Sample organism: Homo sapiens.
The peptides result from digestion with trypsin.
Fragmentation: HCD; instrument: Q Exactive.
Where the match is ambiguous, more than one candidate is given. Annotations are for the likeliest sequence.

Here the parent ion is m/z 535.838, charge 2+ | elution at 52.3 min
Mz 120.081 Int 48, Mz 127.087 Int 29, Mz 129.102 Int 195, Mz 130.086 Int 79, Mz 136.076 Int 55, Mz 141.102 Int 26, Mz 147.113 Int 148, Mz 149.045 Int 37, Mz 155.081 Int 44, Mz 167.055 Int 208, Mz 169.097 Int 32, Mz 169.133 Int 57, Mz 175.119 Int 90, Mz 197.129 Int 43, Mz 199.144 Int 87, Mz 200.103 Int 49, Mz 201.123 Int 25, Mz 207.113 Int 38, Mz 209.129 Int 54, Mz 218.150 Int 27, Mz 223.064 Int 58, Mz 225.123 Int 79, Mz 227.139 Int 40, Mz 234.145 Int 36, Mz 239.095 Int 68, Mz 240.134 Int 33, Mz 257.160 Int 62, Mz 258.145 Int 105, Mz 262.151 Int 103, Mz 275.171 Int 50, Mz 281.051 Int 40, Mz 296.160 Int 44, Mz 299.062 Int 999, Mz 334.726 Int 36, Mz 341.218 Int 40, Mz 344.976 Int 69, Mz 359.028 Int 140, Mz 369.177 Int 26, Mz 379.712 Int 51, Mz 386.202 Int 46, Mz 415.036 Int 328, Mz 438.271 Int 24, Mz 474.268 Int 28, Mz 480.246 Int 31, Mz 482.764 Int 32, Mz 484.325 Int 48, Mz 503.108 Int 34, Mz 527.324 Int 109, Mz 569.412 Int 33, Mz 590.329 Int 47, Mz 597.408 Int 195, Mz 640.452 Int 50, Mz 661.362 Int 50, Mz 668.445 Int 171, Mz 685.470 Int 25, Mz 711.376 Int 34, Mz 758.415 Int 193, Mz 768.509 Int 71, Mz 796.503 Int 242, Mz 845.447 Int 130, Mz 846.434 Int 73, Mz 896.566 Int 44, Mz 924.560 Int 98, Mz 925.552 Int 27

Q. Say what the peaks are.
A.
y1-H2O: 129.10
y1-NH3: 130.09
y1: 147.11
y2-H2O: 257.16
y2-NH3: 258.15
y2: 275.17
b6^2: 334.73
y3-NH3: 386.20
y4: 474.27
b4: 484.33
parent-NH3^2: 527.32
a5: 569.41
b5: 597.41
a6: 640.45
b6: 668.45
a7: 768.51
b7: 796.50
a8: 896.57
b8: 924.56

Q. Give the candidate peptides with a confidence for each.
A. RLTLLAQQK, confident

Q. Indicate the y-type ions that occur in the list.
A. y1, y2 and y4.

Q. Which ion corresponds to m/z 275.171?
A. m/z 275.171 is labelled y2, which refers to the last 2 residues (QK), charge 1+.

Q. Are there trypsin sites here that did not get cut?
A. 1, after R1.